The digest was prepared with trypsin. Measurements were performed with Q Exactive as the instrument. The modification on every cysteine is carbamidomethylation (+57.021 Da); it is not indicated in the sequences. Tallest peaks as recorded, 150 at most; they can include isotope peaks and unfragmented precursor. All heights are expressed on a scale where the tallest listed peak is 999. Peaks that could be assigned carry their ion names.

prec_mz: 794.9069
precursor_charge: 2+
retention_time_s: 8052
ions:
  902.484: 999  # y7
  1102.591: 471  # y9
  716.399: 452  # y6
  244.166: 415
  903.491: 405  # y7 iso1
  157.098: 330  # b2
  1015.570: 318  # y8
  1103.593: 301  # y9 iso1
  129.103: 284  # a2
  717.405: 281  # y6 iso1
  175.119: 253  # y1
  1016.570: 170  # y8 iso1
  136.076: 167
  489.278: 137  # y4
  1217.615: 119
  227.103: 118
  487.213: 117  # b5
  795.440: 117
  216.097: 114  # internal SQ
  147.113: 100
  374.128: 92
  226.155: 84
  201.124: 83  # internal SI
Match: VGDSQSIWNINSLR (99%)
Modifications: none | Molecular formula: C68H109N21O23 | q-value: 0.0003 | Residues whose order the peaks leave open: V1-G2, D3-Q5, N9-I10, N11-L13